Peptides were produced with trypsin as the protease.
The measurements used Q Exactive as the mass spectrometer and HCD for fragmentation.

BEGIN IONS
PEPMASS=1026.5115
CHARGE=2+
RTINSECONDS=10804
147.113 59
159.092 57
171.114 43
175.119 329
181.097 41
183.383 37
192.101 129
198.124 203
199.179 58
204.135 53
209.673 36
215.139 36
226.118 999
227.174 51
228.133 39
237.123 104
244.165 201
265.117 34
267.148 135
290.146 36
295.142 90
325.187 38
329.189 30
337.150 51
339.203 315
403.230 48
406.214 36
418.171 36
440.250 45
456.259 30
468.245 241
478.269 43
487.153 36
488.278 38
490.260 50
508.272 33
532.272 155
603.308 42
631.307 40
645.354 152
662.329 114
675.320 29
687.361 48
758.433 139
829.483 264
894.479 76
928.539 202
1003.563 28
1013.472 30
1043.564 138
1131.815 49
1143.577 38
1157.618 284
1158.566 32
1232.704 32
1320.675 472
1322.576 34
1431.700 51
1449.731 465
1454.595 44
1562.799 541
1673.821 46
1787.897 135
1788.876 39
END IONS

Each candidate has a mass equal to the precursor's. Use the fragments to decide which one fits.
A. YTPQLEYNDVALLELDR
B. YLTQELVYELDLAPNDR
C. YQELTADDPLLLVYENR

YTPQLEYNDVALLELDR, candidate A.

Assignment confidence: 99%
Ion assignments: 175.119 y1; 290.146 y2; 403.230 y3; 532.272 y4; 645.354 y5; 758.433 y6; 829.483 y7; 928.539 y8; 1043.564 y9; 1157.618 y10; 1320.675 y11; 1449.731 y12; 1562.799 y13; 1787.897 y15; 894.479 y15++; 265.117 b2; 603.308 b5; 456.259 y8-NH3++; 1431.700 y12-H2O; 1673.821 y14-NH3; 237.123 a2; 171.114 internal VA; 198.124 internal PQ-CO; 199.179 internal LL-CO; 226.118 internal PQ; 227.174 internal LL; 339.203 internal PQL; 440.250 internal TPQL; 468.245 internal PQLE; 631.307 internal PQLEY